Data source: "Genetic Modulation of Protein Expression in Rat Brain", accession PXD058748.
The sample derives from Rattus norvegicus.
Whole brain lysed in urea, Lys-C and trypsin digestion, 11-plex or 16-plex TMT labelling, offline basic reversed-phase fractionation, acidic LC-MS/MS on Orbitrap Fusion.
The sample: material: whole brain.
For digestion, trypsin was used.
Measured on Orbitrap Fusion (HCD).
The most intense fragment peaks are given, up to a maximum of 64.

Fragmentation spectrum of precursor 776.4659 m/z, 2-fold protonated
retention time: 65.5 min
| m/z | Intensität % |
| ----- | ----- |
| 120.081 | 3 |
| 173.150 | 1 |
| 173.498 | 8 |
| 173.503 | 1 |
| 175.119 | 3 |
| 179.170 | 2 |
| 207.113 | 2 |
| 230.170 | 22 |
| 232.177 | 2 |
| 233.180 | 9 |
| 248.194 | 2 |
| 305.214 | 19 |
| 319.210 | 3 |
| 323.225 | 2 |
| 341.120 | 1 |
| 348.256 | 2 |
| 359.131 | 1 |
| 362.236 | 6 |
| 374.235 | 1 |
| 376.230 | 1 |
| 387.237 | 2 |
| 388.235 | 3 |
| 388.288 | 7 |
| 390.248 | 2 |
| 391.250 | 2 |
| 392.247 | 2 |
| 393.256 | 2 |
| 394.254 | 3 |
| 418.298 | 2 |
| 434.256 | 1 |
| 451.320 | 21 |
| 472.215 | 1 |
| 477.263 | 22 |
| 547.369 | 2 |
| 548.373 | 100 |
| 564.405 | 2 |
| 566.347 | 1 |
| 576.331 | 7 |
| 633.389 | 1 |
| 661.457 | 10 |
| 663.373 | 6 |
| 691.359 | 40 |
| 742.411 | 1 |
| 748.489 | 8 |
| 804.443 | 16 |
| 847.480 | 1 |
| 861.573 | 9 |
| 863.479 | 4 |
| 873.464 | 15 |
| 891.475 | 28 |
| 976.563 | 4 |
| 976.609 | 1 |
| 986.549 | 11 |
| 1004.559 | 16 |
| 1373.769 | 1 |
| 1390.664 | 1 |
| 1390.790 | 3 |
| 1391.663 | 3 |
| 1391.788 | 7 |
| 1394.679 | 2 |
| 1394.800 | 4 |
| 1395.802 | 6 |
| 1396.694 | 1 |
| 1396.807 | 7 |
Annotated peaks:
548.373 → y2
691.359 → b4
891.475 → b6
477.263 → b2
451.320 → y1
305.214 → tag ion
1004.559 → b7
804.443 → b5
873.464 → b6-H2O
986.549 → b7-H2O
661.457 → y3
861.573 → y5
748.489 → y4
576.331 → b3
362.236 → b1
976.563 → a7
863.479 → a6
976.609 → y6
Best hit: (+304.21)-GDVDLSLPK(+304.21) (0.50); or (+304.21)-GDVDISLPK(+304.21) (0.50)